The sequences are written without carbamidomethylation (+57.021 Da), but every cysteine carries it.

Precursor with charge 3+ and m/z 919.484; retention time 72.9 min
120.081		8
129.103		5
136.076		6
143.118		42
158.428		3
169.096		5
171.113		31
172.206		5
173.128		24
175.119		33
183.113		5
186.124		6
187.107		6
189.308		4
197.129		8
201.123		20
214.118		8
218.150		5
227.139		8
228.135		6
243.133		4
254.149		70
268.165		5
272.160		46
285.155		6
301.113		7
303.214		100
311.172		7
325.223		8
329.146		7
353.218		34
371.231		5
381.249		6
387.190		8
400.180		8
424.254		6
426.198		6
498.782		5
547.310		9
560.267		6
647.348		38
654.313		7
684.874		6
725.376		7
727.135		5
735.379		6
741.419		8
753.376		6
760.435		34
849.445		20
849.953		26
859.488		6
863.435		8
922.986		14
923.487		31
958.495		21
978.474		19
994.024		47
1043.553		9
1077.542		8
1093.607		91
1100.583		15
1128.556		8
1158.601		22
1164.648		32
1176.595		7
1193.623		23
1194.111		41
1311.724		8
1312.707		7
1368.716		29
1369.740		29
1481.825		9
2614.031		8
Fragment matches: y2 303.214 | y10 1093.607 | b3-H2O 254.149 | y19++ 994.024 | b3 272.160 | a2 143.118 | y23++ isotope 1194.111 | y6 647.348 | y7 760.435 | b4-H2O 353.218 | y1 175.119 | y11 1164.648 | b2 171.113 | y13 isotope 1369.740 | y13 1368.716 | y16++ isotope 849.953 | TV-CO internal 173.128 | y23++ 1193.623 | y18++ 958.495 | TV internal 201.123 | y16++ 849.445 | y21++ 1100.583 | y17++ 922.986 | y20++ 1043.553 | y10++ 547.310 | y14 1481.825 | y12 1311.724 | TVAD internal 387.190 | y14++ 741.419 | b12-H2O 1128.556 | immonium F 120.081 | NV internal 214.118 | VADN internal 400.180 | y12 isotope 1312.707 | b7-NH3 654.313 | DNV internal 329.146 | ADN internal 301.113 | y13++ 684.874 | NVA internal 285.155 | b8-NH3 753.376 | NV-CO internal 186.124 | b5-H2O 424.254 | y8 859.488 | y9++ 498.782 | b4 371.231 | TV-H2O internal 183.113 | AP internal 169.096 | EL internal 243.133
Top candidate: GITVADNVAAFSELGFAPHVIGATDKR 0.99
PTMs: none | Elemental formula: C123H194N34O38 | Calculated mass: 2755.4293 Da | Share of listed intensity explained: 83% | Backbone bonds with an ion: 20 of 26 | Protein's organism: Mycobacterium tuberculosis | Observed mass: 2755.430 Da

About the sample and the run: The analysed material came from Mycobacterium tuberculosis TBR27. Experimental condition: material: inner membrane domain fraction; medium: Middlebrook 7H9 with OADC. Cleavage enzyme: trypsin. Measurements were performed with Q Exactive as the instrument.